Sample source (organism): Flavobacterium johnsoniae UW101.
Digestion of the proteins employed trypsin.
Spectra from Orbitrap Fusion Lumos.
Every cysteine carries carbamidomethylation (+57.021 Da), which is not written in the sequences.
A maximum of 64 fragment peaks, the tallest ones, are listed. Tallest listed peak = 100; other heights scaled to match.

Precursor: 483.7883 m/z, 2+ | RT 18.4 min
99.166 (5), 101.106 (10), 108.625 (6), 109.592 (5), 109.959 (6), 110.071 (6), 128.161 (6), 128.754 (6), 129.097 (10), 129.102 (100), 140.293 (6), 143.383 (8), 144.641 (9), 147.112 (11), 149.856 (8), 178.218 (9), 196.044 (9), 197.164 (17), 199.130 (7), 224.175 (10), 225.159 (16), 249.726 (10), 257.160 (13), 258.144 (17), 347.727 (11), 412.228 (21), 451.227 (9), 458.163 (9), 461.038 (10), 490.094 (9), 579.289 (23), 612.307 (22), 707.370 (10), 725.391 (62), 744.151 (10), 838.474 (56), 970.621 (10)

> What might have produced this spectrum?
KLIEAHQK
Estimated confidence: high

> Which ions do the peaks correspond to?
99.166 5 ?
101.106 10 a1
108.625 6 ?
109.592 5 ?
109.959 6 ?
110.071 6 Imm-H
128.161 6 ?
128.754 6 ?
129.097 10 ?
129.102 100 y1-H2O
140.293 6 ?
143.383 8 ?
144.641 9 ?
147.112 11 y1
149.856 8 ?
178.218 9 ?
196.044 9 ?
197.164 17 ?
199.130 7 ?
224.175 10 b2-H2O
225.159 16 b2-NH3
249.726 10 ?
257.160 13 y2-H2O
258.144 17 y2-NH3
347.727 11 ?
412.228 21 y3
451.227 9 int IEAH
458.163 9 ?
461.038 10 ?
490.094 9 ?
579.289 23 ?
612.307 22 y5
707.370 10 ?
725.391 62 y6
744.151 10 ?
838.474 56 y7
970.621 10 ?

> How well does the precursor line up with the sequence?
Compared with the calculated m/z (483.7902), the error amounts to -3.9 ppm.

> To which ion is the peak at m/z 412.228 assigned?
The peak at m/z 412.228 comes from y3, that is, the last 3 residues (HQK), charge 1+.